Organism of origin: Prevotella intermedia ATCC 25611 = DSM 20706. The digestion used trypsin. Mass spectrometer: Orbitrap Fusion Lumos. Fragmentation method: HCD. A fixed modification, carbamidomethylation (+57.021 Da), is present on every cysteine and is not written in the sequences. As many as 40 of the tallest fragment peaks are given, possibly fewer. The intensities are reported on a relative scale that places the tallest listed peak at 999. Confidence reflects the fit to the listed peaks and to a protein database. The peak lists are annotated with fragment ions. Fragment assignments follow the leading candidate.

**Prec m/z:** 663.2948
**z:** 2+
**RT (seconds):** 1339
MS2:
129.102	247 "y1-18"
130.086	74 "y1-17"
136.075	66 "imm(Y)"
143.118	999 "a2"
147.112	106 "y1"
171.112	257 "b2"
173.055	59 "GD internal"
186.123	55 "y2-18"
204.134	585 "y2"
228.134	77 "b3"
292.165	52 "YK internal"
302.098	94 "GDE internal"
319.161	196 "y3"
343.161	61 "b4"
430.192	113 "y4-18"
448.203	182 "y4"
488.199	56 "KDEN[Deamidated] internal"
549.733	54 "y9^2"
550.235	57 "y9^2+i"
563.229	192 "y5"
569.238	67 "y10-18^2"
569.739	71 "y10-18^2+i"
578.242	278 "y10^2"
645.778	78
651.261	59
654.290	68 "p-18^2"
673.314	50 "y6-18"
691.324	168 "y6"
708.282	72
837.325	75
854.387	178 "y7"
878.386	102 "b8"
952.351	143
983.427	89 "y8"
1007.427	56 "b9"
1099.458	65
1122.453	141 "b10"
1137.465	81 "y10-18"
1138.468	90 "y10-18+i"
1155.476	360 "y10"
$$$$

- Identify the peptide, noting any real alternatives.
  - GIGDEYKDEN[Deamidated]GK	0.99

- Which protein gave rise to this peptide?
  Enoyl-[acyl-carrier-protein] reductase [NADH] (CLI71_03155, A0A1P8JJZ2), residues 271 to 282; number of other genes with the same peptide: 4.

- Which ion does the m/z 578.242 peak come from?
  The annotation at m/z 578.242 is y10^2, which stands for the last 10 residues (GDEYKDENGK), charge 2+.

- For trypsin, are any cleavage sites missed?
  1; cleavage was missed after K7.